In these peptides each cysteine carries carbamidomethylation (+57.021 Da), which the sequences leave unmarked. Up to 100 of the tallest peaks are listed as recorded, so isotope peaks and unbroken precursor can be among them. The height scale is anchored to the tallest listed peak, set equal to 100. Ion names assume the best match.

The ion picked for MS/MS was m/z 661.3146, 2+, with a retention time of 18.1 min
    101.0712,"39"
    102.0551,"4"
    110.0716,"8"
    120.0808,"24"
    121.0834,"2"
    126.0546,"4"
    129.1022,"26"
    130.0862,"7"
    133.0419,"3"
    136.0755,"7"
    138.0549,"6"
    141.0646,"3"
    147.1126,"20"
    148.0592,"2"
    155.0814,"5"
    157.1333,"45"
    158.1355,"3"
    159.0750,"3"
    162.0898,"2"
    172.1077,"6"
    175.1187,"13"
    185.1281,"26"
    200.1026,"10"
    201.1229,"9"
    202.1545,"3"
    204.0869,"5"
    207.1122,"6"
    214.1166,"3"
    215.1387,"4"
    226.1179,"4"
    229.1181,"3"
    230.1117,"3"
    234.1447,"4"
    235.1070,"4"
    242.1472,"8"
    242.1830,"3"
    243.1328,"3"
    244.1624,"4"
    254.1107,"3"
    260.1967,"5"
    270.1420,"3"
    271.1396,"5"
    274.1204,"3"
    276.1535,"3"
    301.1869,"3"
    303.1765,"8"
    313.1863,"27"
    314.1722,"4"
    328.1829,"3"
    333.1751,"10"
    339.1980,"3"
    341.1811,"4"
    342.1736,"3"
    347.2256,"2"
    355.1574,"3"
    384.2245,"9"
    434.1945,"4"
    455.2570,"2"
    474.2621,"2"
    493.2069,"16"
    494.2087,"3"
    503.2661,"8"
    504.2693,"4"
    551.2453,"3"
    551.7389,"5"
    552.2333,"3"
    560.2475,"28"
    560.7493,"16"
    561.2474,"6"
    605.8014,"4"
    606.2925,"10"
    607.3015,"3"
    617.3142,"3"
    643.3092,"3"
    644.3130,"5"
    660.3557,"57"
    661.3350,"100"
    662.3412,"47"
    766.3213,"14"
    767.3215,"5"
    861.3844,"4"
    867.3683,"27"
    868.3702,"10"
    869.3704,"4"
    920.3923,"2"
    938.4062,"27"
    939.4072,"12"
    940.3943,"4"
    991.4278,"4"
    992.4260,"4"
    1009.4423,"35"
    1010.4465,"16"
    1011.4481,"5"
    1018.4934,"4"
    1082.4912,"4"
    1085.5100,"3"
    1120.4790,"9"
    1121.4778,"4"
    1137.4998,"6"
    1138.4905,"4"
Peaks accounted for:
101.0712 immonium Q
102.0551 immonium E
129.1022 y1-H2O
130.0862 y1-NH3
133.0419 immonium C(cam)
147.1126 y1
157.1333 a2
158.1355 a2 M+1
172.1077 int. QA-CO
185.1281 b2
200.1026 int. QA
242.1472 int. LQ
271.1396 int. QAA
274.1204 int. CL
276.1535 y2
313.1863 b3
333.1751 y3
384.2245 b4
455.2570 b5
493.2069 y4
494.2087 y4 M+1
560.2475 y10-H2O²⁺
560.7493 y10-H2O²⁺ M+1
561.2474 y10-H2O²⁺ M+2
606.2925 y5
607.3015 y5 M+1
766.3213 y6
767.3215 y6 M+1
867.3683 y7
868.3702 y7 M+1
869.3704 y7 M+2
920.3923 y8-H2O
938.4062 y8
939.4072 y8 M+1
991.4278 y9-H2O
992.4260 y9-H2O M+1
1009.4423 y9
1010.4465 y9 M+1
1011.4481 y9 M+2
1120.4790 y10-NH3
1121.4778 y10-NH3 M+1
1137.4998 y10
Proposed peptide: ALQAATCLCGEK
Probability correct: 99%
PTMs: only the fixed ones | Elemental formula: C53H92N16O19S2 | Theoretical neutral mass: 1320.6166 Da | Precursor error: -1.5 ppm | Bonds covered: 10 of 11 | Cleavage: one end was not made by the enzyme | Order not shown by the fragments: A1-L2

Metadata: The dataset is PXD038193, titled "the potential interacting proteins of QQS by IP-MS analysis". Organism of origin: Arabidopsis thaliana. Protease: trypsin. Recorded with HCD fragmentation (instrument: LTQ).